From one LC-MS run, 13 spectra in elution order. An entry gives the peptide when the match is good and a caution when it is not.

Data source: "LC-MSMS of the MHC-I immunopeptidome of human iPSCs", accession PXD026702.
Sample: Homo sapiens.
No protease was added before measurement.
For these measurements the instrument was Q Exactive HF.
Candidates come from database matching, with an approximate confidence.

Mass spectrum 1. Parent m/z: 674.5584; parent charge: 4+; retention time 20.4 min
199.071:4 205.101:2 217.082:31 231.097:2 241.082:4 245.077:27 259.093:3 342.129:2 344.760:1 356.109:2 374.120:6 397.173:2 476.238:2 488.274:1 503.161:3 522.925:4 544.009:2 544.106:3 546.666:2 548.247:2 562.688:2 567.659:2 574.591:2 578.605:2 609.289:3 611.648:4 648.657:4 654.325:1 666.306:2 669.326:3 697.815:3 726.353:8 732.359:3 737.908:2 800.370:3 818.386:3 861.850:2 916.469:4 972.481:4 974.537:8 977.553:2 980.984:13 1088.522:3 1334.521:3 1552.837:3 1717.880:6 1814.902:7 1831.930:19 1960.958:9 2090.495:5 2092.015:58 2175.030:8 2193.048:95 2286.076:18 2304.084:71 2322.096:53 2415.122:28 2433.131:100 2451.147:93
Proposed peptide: DEEETMENNEEKKDRRKEEKE - 0.90
Modifications: none
Calculated monoisotopic mass: 2694.2039 Da
Mass error: +0.2 ppm
Residues the ladder does not order: D1-E2, N9-E10, E11-D14, R15-E21
Fragment assignments: 217.082 a2, 231.097 internal ET, 241.082 internal EE-H2O, 245.077 b2, 259.093 internal EE, 356.109 b3-H2O, 374.120 b3, 503.161 b4, 654.325 y15+++, 737.908 y11++, 916.469 y14++, 972.481 y15-NH3++, 974.537 y7, 980.984 y15++, 1088.522 y17-NH3++, 1717.880 y13, 1814.902 y14-NH3, 1831.930 y14, 1960.958 y15, 2092.015 y16, 2175.030 y17-H2O, 2193.048 y17, 2304.084 y18-H2O, 2322.096 y18, 2433.131 y19-H2O, 2451.147 y19

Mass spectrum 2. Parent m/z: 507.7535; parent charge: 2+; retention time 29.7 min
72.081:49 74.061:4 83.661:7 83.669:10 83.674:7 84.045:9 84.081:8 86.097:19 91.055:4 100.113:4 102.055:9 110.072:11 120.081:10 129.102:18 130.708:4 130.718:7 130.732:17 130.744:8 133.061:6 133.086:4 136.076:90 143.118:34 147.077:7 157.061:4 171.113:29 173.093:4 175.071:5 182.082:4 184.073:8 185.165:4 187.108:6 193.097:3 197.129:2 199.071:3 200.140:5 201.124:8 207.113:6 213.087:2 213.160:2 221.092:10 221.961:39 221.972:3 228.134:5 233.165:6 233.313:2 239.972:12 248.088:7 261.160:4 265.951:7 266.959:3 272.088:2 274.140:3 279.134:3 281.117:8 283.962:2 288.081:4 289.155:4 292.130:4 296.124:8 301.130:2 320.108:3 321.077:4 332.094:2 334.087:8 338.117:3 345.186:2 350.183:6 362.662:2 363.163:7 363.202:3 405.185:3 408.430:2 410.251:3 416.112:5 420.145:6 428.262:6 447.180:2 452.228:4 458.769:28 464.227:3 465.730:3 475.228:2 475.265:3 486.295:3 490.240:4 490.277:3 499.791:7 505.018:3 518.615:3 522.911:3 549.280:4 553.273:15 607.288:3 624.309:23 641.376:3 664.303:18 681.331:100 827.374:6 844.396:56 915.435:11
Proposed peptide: VAYGATRYN - 0.99
Modifications: none
Calculated monoisotopic mass: 1013.4930 Da
Mass error: -0.6 ppm
Residues the ladder does not order: none
Fragment assignments: 72.081 imm V, 74.061 imm T, 133.061 y1, 136.076 imm Y, 143.118 a2, 171.113 b2, 173.093 internal AT, 193.097 internal YG-CO, 221.092 internal YG, 292.130 internal AYG, 296.124 y2, 452.228 y3, 553.273 y4, 607.288 y5-NH3, 624.309 y5, 664.303 y6-NH3, 681.331 y6, 827.374 y7-NH3, 844.396 y7, 915.435 y8

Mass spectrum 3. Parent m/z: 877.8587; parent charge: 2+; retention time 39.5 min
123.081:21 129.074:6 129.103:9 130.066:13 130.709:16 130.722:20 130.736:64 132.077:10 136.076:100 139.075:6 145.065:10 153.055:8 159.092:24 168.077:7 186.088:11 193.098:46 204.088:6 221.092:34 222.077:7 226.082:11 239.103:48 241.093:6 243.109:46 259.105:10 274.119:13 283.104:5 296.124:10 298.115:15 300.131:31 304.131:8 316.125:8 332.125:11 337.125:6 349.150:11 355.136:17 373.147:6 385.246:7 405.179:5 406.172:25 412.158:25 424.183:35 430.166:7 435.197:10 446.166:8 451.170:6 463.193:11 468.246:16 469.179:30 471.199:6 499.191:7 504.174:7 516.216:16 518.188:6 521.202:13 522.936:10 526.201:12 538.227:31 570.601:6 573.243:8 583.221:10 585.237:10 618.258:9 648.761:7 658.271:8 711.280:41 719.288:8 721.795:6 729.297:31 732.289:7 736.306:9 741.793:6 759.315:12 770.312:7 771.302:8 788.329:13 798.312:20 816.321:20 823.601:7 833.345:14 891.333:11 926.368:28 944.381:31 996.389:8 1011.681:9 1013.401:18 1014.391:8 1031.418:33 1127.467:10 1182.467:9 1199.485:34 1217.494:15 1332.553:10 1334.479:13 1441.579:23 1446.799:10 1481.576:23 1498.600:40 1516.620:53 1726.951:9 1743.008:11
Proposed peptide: GSGGGGGGGGQSQSWNQGYG - 0.99
Modifications: none
Calculated monoisotopic mass: 1753.7041 Da
Mass error: -0.7 ppm
Residues the ladder does not order: G1-G4, G8-Q11, Y19-G20
Fragment assignments: 136.076 imm Y, 159.092 imm W, 186.088 internal GQ, 221.092 y2-H2O, 239.103 y2, 241.093 b4-H2O, 243.109 internal NQ, 259.105 b4, 274.119 internal SW, 296.124 y3, 298.115 b5-H2O, 300.131 internal NQG, 316.125 b5, 349.150 internal QGY, 355.136 b6-H2O, 373.147 b6, 406.172 y4-H2O, 412.158 b7-H2O, 424.183 y4, 430.166 b7, 463.193 internal NQGY, 469.179 b8-H2O, 521.202 y5-NH3, 526.201 b9-H2O, 538.227 y5, 583.221 b10-H2O, 711.280 b11-H2O, 729.297 b11, 788.329 a12, 798.312 b12-H2O, 816.321 b12, 926.368 b13-H2O, 944.381 b13, 1013.401 b14-H2O, 1014.391 b14-NH3, 1031.418 b14, 1199.485 b15-H2O, 1217.494 b15, 1441.579 b17-H2O, 1498.600 b18-H2O, 1516.620 b18

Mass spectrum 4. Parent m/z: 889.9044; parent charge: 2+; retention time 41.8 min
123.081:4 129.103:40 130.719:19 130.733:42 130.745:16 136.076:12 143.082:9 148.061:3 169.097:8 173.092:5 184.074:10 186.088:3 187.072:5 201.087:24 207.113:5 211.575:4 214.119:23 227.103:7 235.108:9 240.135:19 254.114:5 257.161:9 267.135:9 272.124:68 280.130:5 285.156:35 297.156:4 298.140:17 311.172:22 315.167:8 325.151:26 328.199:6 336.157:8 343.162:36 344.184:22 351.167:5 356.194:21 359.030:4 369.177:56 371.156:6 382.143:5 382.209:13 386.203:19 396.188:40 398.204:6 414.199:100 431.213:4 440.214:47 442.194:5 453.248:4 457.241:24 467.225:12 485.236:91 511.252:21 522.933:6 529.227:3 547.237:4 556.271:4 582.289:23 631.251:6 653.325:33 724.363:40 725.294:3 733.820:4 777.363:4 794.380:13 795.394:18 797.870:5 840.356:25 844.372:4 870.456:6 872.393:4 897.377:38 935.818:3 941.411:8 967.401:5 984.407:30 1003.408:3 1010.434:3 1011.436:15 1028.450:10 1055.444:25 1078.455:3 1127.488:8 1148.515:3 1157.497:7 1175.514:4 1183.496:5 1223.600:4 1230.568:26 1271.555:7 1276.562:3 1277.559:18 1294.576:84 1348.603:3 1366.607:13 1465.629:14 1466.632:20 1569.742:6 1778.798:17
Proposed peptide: AEAAAAPAAASGPNQM(+15.99)SFT - 0.99
Modifications: oxidation on M16
Calculated monoisotopic mass: 1777.7941 Da
Mass error: +0.1 ppm
Residues the ladder does not order: A1-E2, P13-S17, F18-T19
Fragment assignments: 143.082 internal AA, 169.097 internal AP, 173.092 a2, 201.087 b2, 207.113 internal SF-CO, 214.119 internal AAA, 235.108 internal SF, 240.135 internal AAP, 254.114 b3-H2O, 267.135 y2, 272.124 b3, 285.156 internal AAAA, 311.172 internal AAAP, 315.167 a4, 325.151 b4-H2O, 336.157 y3-H2O, 343.162 b4, 382.143 internal M(+15.99)SF, 386.203 a5, 396.188 b5-H2O, 398.204 internal PAAAS, 414.199 b5, 457.241 a6, 467.225 b6-H2O, 485.236 b6, 582.289 b7, 653.325 b8, 724.363 b9, 725.294 y6-H2O, 795.394 b10, 840.356 y7, 897.377 y8, 984.407 y9, 1055.444 y10, 1230.568 y13-CH4SO, 1276.562 y13-H2O, 1277.559 y13-NH3, 1294.576 y13, 1778.798 precursor

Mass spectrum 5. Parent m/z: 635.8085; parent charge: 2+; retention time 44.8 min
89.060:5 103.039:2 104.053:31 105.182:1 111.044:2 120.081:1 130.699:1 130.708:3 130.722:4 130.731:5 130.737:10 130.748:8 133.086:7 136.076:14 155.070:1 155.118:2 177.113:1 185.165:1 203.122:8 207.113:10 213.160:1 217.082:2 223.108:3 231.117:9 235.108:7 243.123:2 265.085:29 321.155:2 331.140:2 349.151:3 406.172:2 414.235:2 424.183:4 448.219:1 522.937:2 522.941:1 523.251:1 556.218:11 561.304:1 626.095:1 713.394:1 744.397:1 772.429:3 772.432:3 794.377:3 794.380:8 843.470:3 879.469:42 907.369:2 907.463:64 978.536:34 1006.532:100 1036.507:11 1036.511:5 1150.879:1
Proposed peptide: YASGRTTGIVMD - 0.90
Modifications: none
Calculated monoisotopic mass: 1269.6023 Da
Mass error: +0.1 ppm
Residues the ladder does not order: Y1-A2, S3-G8, M11-D12
Fragment assignments: 104.053 imm M, 136.076 imm Y, 185.165 internal IV-CO, 203.122 internal VM-CO, 207.113 a2, 213.160 internal IV, 231.117 internal VM, 235.108 b2, 265.085 y2, 794.380 b8, 879.469 a9, 907.463 b9, 978.536 a10, 1006.532 b10, 1036.507 y10

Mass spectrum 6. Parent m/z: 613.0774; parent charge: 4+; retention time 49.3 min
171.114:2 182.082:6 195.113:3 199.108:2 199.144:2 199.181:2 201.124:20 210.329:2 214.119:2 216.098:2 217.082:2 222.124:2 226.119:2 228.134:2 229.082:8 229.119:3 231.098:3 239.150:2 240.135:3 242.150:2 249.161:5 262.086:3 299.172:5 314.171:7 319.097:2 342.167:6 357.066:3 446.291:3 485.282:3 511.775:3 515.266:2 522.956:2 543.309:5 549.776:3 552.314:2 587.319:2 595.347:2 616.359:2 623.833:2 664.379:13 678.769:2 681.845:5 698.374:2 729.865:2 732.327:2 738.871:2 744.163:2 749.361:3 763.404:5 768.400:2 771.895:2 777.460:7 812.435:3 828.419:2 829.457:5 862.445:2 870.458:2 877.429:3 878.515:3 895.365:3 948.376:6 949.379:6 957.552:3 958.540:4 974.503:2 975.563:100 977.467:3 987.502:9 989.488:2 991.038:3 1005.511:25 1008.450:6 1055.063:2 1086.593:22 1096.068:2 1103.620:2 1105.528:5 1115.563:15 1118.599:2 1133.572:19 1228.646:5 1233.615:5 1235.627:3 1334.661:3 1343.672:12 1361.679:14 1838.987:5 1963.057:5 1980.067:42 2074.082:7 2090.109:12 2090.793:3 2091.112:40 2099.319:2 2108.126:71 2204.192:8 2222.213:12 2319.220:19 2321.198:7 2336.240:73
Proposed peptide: (+42.01)-ADIQTERAYQKQPTIFQNKK - 0.99
Modifications: acetylation on the N-terminus
Calculated monoisotopic mass: 2448.2761 Da
Mass error: +1.8 ppm
Residues the ladder does not order: T5-Q10, F16-K19
Fragment assignments: 171.114 internal PT-CO, 199.108 internal PT, 201.124 internal DI-CO, 226.119 internal QP, 229.082 b2, 229.119 internal DI, 231.098 internal TE, 242.150 internal IQ, 314.171 a3, 342.167 b3, 543.309 y9-H2O++, 552.314 y9++, 587.319 internal PTIFQ, 616.359 y10++, 664.379 y5, 768.400 b19+++, 777.460 y6, 878.515 y7, 957.552 y8-H2O, 958.540 y8-NH3, 975.563 y8, 1086.593 y9-NH3, 1103.620 y9, 1963.057 y16-NH3, 1980.067 y16, 2090.109 y17-H2O, 2091.112 y17-NH3, 2108.126 y17, 2204.192 y18-NH3, 2319.220 y19-NH3, 2336.240 y19

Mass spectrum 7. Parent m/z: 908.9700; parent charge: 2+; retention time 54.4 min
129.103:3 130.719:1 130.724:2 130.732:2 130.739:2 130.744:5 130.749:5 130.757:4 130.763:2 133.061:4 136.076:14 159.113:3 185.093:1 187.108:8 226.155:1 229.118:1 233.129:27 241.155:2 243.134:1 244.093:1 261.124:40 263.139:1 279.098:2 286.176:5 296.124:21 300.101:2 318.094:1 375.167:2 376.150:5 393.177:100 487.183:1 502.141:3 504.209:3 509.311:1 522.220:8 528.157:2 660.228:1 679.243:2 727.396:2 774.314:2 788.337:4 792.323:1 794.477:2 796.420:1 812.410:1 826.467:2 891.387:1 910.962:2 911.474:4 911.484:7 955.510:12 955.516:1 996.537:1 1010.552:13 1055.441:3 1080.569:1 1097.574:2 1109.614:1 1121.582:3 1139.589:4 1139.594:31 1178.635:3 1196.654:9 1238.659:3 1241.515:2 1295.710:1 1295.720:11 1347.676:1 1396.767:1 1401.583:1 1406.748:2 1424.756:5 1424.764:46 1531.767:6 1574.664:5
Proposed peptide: SVVPSPKVSDTVVEPYN - 0.99
Modifications: none
Calculated monoisotopic mass: 1815.9254 Da
Mass error: +0.0 ppm
Residues the ladder does not order: S1-V2, P4-S5, P6-V8, S9-D10
Fragment assignments: 133.061 y1, 136.076 imm Y, 159.113 a2, 185.093 internal PS, 187.108 b2, 226.155 internal PK, 229.118 internal VE, 233.129 internal PY-CO, 261.124 internal PY, 279.098 y2-NH3, 286.176 b3, 296.124 y2, 375.167 y3-H2O, 376.150 y3-NH3, 393.177 y3, 504.209 y4-H2O, 509.311 internal PSPKV, 522.220 y4, 794.477 b8, 996.537 b10, 1097.574 b11, 1178.635 b12-H2O, 1196.654 b12, 1295.720 b13, 1347.676 y12, 1396.767 a14, 1406.748 b14-H2O, 1424.764 b14, 1531.767 y14

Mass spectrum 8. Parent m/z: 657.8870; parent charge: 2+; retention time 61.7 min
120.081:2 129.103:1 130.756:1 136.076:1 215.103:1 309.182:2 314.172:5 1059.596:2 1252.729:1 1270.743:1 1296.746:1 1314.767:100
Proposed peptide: VRVWQVTIGTR - 0.60 or anything else - 0.40
Fragment assignments: 1059.596 y9, 1314.767 precursor

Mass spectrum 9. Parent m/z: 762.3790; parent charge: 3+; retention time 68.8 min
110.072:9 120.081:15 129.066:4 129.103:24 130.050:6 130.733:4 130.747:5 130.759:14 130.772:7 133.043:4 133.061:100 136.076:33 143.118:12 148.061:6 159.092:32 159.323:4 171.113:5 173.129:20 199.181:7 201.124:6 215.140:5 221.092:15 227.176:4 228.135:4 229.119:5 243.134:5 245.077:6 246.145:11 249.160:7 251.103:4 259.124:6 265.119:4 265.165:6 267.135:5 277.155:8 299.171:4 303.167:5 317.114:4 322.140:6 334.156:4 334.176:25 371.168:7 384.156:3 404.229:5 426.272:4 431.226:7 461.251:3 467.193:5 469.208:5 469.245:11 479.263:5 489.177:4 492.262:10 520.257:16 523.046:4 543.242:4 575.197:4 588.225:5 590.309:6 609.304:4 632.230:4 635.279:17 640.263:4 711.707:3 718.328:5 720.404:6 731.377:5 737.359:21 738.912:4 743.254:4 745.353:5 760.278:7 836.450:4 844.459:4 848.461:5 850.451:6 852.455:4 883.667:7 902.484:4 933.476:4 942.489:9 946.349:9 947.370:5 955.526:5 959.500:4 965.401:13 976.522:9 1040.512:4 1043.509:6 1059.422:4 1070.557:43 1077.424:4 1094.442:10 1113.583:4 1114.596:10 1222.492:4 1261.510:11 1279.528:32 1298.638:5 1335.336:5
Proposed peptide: EIVHIQAGQC(+57.02)GNQIGAKFWE - 0.45 or EIVHLQAGQC(+57.02)GNQIGAKFWE - 0.45
Fragment assignments for the leading candidate: 110.072 imm H, 120.081 imm F, 130.050 y1-H2O, 133.043 imm C(cam), 148.061 y1, 159.092 imm W, 215.140 a2, 243.134 b2, 461.251 b4-H2O, 479.263 b4, 609.304 y4, 720.404 b6, 737.359 y6, 848.461 b8, 850.451 y7, 959.500 b9-NH3, 976.522 b9
Likely interfering peptide: YGLWDTNDEQGLN, 2+, precursor 762.83. Ions: 133.061 y1, 221.092 b2, 246.145 y2, 303.167 y3, 334.176 b3, 431.226 y4, 520.257 b4, 635.279 b5, 965.401 b8, 1094.442 b9, 1279.528 b11

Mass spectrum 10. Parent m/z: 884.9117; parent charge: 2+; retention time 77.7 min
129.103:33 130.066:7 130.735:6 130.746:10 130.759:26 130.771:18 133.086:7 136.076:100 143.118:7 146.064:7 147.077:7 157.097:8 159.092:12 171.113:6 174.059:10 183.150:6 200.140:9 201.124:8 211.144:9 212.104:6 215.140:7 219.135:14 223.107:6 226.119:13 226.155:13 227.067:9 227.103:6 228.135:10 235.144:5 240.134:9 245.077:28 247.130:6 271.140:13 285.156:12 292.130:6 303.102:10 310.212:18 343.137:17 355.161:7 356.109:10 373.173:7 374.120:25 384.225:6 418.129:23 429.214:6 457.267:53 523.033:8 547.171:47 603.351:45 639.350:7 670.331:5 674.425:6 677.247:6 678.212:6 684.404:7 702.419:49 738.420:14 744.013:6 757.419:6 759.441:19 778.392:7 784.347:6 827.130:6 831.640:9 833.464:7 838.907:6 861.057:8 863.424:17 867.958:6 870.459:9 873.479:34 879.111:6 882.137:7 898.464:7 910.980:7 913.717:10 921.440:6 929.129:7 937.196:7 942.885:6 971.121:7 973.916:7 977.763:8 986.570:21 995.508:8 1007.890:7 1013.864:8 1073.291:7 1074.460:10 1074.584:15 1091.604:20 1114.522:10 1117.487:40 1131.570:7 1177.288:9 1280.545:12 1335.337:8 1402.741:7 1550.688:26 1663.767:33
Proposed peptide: (+42.01)-MEDEMPKTLYVGNLS - 0.99
Modifications: acetylation on the N-terminus
Calculated monoisotopic mass: 1767.8059 Da
Mass error: +1.7 ppm
Residues the ladder does not order: P6-L9, V11-N13
Fragment assignments: 136.076 imm Y, 146.064 a1, 174.059 b1, 201.124 y2-H2O, 219.135 y2, 271.140 internal VGN, 285.156 internal GNL, 303.102 b2, 356.109 internal EDE-H2O, 373.173 y4-NH3, 374.120 internal EDE, 384.225 internal VGNL, 418.129 b3, 547.171 b4, 603.351 internal PKTLY, 678.212 b5, 702.419 internal PKTLYV, 1074.584 y10-NH3, 1091.604 y10, 1117.487 b9, 1280.545 b10, 1550.688 b13, 1663.767 b14

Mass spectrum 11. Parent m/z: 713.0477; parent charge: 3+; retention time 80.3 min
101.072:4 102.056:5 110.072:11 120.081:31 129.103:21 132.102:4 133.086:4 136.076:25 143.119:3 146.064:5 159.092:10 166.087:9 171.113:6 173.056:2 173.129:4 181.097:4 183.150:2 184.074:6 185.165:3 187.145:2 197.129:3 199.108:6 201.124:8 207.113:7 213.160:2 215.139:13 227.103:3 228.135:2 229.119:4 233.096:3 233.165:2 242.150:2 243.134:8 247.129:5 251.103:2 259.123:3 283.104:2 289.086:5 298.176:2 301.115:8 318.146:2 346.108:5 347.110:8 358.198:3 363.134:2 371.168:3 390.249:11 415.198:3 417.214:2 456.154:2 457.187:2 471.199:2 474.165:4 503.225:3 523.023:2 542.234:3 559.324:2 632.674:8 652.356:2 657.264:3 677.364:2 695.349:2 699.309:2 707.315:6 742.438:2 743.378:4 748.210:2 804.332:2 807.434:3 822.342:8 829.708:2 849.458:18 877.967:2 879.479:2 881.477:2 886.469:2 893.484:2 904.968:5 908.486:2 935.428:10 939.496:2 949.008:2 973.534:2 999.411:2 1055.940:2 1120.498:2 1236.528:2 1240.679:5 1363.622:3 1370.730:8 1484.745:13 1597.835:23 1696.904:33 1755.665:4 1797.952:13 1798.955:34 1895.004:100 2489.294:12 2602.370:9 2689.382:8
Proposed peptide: LEPTVIDEVRTGTYRQLF - 0.90
Modifications: none
Calculated monoisotopic mass: 2136.1215 Da
Mass error: -0.1 ppm
Residues the ladder does not order: L1-E2, D7-E8, V9-L17
Fragment assignments: 101.072 imm Q, 102.056 imm E, 120.081 imm F, 136.076 imm Y, 166.087 y1, 171.113 internal PT-CO, 173.129 internal TV-CO, 181.097 internal PT-H2O, 185.165 internal VI-CO, 199.108 internal PT, 201.124 internal TV, 213.160 internal VI, 215.139 a2, 227.103 internal EP, 229.119 internal ID, 242.150 internal QL, 243.134 b2, 298.176 internal PTV, 939.496 y16-NH3++, 1240.679 y10, 1484.745 y12, 1597.835 y13, 1696.904 y14, 1797.952 y15, 1895.004 y16

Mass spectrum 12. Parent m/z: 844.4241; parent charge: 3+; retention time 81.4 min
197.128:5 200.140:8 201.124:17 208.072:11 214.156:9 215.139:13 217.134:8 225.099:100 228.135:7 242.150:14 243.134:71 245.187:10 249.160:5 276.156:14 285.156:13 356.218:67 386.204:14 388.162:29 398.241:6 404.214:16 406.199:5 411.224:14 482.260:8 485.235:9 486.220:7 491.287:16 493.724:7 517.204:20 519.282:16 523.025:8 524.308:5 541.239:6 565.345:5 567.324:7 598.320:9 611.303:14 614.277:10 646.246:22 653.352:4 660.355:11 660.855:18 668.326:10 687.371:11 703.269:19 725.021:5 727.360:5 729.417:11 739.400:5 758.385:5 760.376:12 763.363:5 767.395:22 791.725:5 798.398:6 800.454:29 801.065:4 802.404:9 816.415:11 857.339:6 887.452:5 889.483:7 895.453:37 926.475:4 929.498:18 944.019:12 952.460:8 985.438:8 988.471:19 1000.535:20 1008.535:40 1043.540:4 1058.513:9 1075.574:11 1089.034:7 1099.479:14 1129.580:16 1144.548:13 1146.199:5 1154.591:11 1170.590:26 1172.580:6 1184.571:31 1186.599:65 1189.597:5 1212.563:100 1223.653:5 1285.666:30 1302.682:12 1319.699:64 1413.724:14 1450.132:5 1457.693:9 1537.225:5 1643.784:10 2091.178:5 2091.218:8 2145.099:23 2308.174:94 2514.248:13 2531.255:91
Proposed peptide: SHYEEGPGKNLPFSVENKWSLL - 0.99
Modifications: none
Calculated monoisotopic mass: 2530.2492 Da
Mass error: +0.5 ppm
Residues the ladder does not order: S1-H2, P7-G8, P12-F13, S14-V15, E16-S20
Fragment assignments: 225.099 b2, 245.187 y2, 388.162 b3, 517.204 b4, 541.239 b10-H2O++, 646.246 b5, 660.355 y11++, 703.269 b6, 763.363 b14-H2O++, 857.339 b8, 889.483 y7, 985.438 b9, 1075.574 y9, 1099.479 b10, 1184.571 a11, 1212.563 b11, 1302.682 y11-NH3, 1319.699 y11, 2531.255 precursor
Likely interfering peptide: IEIYPLAEAEGVQISG, 2+, precursor 844.94. Ions: 243.134 b2, 276.156 y3, 356.218 b3, 404.214 y4, 519.282 b4, 729.417 b6, 800.454 b7, 929.498 b8, 1000.535 b9, 1129.580 b10, 1186.599 b11, 1285.666 b12, 1413.724 b13

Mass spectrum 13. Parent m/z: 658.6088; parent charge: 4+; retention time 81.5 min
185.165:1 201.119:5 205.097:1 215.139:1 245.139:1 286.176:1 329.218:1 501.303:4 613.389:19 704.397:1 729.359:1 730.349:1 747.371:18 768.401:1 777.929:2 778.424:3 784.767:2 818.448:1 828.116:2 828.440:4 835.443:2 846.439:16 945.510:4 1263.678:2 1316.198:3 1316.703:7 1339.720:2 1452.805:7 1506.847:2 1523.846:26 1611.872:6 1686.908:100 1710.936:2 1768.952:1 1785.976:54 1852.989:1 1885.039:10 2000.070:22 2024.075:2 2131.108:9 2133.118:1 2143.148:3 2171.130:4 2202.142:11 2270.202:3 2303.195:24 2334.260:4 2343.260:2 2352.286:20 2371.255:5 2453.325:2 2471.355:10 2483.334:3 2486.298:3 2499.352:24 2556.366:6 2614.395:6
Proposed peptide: KTVTAMDVVYALKRQGRTLYGFGG - 0.99
Modifications: none
Calculated monoisotopic mass: 2630.4003 Da
Mass error: +2.2 ppm
Residues the ladder does not order: K1-V3, K13-G21
Fragment assignments: 205.097 internal GF, 215.139 internal TL, 329.218 b3, 501.303 b5, 729.359 b7-H2O, 730.349 b7-NH3, 747.371 b7, 768.401 y21+++, 784.767 b21+++, 818.448 a8, 835.443 y15-NH3++, 846.439 b8, 945.510 b9, 1316.198 precursor++, 1316.703 precursor++ iso1, 1339.720 y12, 1452.805 y13, 1523.846 y14, 1686.908 y15, 1768.952 y16-NH3, 1785.976 y16, 1885.039 y17, 2000.070 y18, 2131.108 y19, 2202.142 y20, 2303.195 y21, 2334.260 b21-H2O, 2352.286 b21, 2471.355 a22, 2486.298 y23-NH3, 2499.352 b22, 2556.366 b23